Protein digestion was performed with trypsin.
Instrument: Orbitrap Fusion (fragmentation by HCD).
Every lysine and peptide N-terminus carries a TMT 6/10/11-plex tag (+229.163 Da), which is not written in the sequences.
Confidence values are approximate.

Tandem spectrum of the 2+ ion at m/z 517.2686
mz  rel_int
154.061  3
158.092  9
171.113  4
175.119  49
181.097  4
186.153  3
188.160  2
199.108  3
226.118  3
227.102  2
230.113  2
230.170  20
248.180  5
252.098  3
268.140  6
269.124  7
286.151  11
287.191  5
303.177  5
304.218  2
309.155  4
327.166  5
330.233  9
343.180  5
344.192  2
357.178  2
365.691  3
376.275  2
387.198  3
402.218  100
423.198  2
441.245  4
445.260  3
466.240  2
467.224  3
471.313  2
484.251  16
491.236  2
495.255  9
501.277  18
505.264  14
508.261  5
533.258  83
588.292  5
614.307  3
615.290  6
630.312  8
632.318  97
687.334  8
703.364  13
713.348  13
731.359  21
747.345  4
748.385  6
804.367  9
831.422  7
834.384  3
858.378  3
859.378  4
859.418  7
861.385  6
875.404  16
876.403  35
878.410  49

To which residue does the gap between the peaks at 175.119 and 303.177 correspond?
Between the peaks lies a gap of 128.058, matching glutamine (Q), for which the residue mass is 128.059.

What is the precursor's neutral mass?
It is 1032.523 Da, since (m/z − 1.00728) × 2 gives that value.

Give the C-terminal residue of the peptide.
Arginine (R)

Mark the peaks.
y1 +R: 175.119
y2 +Q: 303.177
y4 +PT: 501.277
y5 +M: 632.318
y6 +D: 747.345
b1 +G: 287.191
b2 +D: 402.218
b3 +M: 533.258
b4 +P: 630.312
b5 +T: 731.359
b6 +Q: 859.418
y1-NH3: 158.092
y2-NH3: 286.151
y3-NH3: 387.198
y4-NH3: 484.251
y5-H2O: 614.307
y5-NH3: 615.290
b5-H2O: 713.348
a3: 505.264
a5: 703.364
a6: 831.422
parent-H2O++: 508.261
internal PT-CO: 171.113
internal PT-H2O: 181.097
internal PT: 199.108
internal TQ: 230.113
internal PTQ-H2O: 309.155
internal PTQ: 327.166
tag ion: 230.170

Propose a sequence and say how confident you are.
{"GDMPTQR": "high"}

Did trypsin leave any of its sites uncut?
Count: 0.

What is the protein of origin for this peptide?
IP12282p (CG13657, Q9VBT4), residues 341 to 347.

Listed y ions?
y1, y2, y4, y5 and y6.